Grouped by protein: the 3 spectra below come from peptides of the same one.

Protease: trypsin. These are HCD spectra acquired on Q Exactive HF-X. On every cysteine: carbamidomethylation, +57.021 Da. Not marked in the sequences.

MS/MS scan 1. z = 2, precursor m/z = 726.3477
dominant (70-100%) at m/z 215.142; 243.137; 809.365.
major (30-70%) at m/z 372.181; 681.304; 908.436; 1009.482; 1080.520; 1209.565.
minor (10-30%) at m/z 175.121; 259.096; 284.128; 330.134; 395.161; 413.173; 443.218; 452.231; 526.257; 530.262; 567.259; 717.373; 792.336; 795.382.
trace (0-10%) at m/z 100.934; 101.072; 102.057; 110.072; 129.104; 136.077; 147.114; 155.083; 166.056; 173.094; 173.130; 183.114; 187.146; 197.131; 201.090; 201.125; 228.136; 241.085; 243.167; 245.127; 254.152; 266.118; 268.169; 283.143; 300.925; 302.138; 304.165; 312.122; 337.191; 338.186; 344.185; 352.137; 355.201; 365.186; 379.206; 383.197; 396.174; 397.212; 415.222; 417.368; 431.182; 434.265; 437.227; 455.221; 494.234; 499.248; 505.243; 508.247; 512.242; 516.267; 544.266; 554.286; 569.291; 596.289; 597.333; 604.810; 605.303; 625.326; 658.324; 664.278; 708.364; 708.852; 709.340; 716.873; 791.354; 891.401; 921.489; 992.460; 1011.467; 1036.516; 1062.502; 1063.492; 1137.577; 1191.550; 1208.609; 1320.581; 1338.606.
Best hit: IEEATVQNDNYR (firm, 99%)
Annotation: 101.072 Q immonium | 102.057 E immonium | 136.077 Y immonium | 155.083 internal AT-H2O | 173.094 internal AT | 173.130 internal TV-CO | 175.121 y1 | 183.114 internal TV-H2O | 201.090 internal EA | 201.125 internal TV | 215.142 a2 | 228.136 internal VQ | 241.085 internal EE-H2O | 243.137 b2 | 259.096 internal EE | 284.128 internal EAT-H2O | 302.138 internal EAT | 312.122 internal EEA-H2O | 330.134 internal EEA | 338.186 y2 | 344.185 a3 | 372.181 b3 | 415.222 a4 | 431.182 internal EEAT | 443.218 b4 | 452.231 y3 | 505.243 y8++ | 526.257 b5-H2O | 544.266 b5 | 567.259 y4 | 625.326 b6-H2O | 664.278 y5-NH3 | 681.304 y5 | 791.354 y6-H2O | 792.336 y6-NH3 | 809.365 y6 | 891.401 y7-NH3 | 908.436 y7 | 992.460 y8-NH3 | 1009.482 y8 | 1062.502 y9-H2O | 1063.492 y9-NH3 | 1080.520 y9 | 1191.550 y10-H2O | 1209.565 y10 | 1338.606 y11

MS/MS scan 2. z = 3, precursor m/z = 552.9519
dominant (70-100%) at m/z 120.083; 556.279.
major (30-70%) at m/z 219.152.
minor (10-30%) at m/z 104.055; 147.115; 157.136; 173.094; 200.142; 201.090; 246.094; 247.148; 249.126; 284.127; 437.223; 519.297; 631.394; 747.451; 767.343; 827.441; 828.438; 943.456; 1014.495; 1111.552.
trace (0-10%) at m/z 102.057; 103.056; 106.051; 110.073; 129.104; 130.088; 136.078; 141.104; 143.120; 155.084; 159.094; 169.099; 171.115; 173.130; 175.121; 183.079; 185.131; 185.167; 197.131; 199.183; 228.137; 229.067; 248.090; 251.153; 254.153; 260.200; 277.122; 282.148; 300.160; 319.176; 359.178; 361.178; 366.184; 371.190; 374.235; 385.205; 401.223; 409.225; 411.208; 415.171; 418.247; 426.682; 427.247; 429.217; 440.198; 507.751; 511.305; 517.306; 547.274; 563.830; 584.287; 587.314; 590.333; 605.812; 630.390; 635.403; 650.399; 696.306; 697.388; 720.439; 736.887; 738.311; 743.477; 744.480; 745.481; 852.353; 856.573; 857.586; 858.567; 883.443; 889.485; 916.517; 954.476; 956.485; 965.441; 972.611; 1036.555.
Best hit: EAVFVPADMWHNIK (firm, 99%)
Annotation: 102.057 a1 | 104.055 M immonium | 110.073 H immonium | 120.083 F immonium | 129.104 y1-H2O | 130.088 y1-NH3 | 141.104 internal PA-CO | 143.120 internal AV-CO | 147.115 y1 | 159.094 W immonium | 169.099 internal PA | 171.115 internal AV | 173.094 a2 | 183.079 b2-H2O | 197.131 internal VP | 200.142 internal NI-CO | 201.090 b2 | 219.152 internal VF-CO | 228.137 internal NI | 247.148 internal VF | 260.200 y2 | 282.148 b3-H2O | 284.127 internal PAD | 300.160 b3 | 415.171 internal PADM | 429.217 b4-H2O | 507.751 y8++ | 511.305 y4 | 547.274 prec-NH3+++ | 556.279 y9++ | 605.812 y10++ | 697.388 y5 | 738.311 internal PADMWH | 943.456 y7 | 1014.495 y8 | 1111.552 y9

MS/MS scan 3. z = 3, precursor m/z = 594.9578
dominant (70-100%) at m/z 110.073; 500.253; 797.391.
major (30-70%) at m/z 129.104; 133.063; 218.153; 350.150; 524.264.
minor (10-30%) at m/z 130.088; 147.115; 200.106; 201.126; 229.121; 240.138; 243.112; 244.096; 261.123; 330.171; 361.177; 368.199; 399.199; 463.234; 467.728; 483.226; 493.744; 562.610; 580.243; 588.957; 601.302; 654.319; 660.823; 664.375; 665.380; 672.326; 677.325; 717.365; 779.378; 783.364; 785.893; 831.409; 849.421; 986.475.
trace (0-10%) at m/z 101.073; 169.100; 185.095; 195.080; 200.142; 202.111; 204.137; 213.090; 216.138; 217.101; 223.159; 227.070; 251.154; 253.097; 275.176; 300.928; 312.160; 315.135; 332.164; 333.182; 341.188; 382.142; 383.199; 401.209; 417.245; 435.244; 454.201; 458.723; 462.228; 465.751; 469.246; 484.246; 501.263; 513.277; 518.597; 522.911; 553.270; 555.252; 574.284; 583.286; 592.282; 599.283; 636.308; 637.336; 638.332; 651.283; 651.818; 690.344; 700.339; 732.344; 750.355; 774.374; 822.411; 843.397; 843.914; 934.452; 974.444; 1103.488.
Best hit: PDHIEGTVHPTHEDAK (firm, 99%)
Annotation: 110.073 H immonium | 129.104 y1-H2O | 130.088 y1-NH3 | 147.115 y1 | 185.095 a2 | 195.080 b2-H2O | 200.142 y2-H2O | 201.126 y2-NH3 | 213.090 b2 | 218.153 y2 | 223.159 internal HI-CO | 251.154 internal HI | 253.097 internal DH | 333.182 y3 | 350.150 b3 | 382.142 internal HED | 399.199 y7++ | 401.209 internal IEGT | 435.244 a4 | 458.723 y8-H2O++ | 462.228 y4 | 463.234 b4 | 467.728 y8++ | 493.744 b9++ | 524.264 y14+++ | 562.610 y15+++ | 580.243 internal PTHED | 588.957 prec-H2O+++ | 592.282 b5 | 599.283 y5 | 651.283 internal PTHEDA | 651.818 y12-H2O++ | 660.823 y12++ | 700.339 y6 | 717.365 y13++ | 732.344 b7-H2O | 750.355 b7 | 779.378 y7-H2O | 783.364 b14++ | 785.893 y14++ | 797.391 y7 | 831.409 b8-H2O | 849.421 b8 | 934.452 y8 | 986.475 b9

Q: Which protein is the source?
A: Cupin type-2 domain-containing protein (BN424_mp0067, A0A1Z5AYQ9, Carnobacterium maltaromaticum).

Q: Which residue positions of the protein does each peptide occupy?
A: IEEATVQNDNYR (17-28), EAVFVPADMWHNIK (90-103), PDHIEGTVHPTHEDAK (119-134).

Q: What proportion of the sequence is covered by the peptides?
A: They account for 42 of the protein's 135 residues (31%).